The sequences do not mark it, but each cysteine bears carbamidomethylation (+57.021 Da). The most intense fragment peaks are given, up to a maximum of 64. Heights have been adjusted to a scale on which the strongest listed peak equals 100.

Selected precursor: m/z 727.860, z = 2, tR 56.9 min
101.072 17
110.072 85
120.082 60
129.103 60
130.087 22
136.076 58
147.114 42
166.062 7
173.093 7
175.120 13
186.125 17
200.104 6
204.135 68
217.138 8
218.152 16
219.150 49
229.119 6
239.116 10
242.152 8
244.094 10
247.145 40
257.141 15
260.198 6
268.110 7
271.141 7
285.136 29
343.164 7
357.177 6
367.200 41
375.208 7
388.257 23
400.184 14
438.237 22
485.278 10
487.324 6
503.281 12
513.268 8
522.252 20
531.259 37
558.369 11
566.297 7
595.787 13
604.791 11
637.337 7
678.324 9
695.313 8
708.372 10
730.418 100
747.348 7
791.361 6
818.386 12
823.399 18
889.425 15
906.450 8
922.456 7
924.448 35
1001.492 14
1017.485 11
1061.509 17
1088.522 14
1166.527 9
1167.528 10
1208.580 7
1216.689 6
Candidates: {"VFFHTDAAQAYGK": 0.99}
Modifications: none; Theoretical neutral mass: 1453.6990 Da; Explained intensity: 72%; Bonds covered: 12 of 12; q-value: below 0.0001; Protein's organism: Candida albicans; Observed mass: 1453.705 Da
Assignments: Q immonium = 101.072; H immonium = 110.072; F immonium = 120.082; y1-H2O+ = 129.103; y1-NH3+ = 130.087; Y immonium = 136.076; y1+ = 147.114; y2-H2O+ = 186.125; int AQ = 200.104; y2+ = 204.135; a2+ = 219.150; int HT = 239.116; b2+ = 247.145; int FH-CO = 257.141; int AAQ = 271.141; int FH = 285.136; y3+ = 367.200; y4+ = 438.237; b4-H2O+ = 513.268; y10-H2O++ = 522.252; y10++ = 531.259; y5+ = 566.297; y11-H2O++ = 595.787; y11++ = 604.791; y6+ = 637.337; y12++ = 678.324; y7+ = 708.372; b6+ = 747.348; b7+ = 818.386; y8+ = 823.399; b8+ = 889.425; y9+ = 924.448; b9+ = 1017.485; y10+ = 1061.509; b10+ = 1088.522; y11+ = 1208.580

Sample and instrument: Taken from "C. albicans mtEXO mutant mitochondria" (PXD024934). Taxonomy: Candida albicans. Conditions of this sample: material: isolated mitochondria; extract: FASP trypsin digest. Proteolysis was carried out with trypsin. Spectra were recorded on LTQ Orbitrap Elite using HCD fragmentation.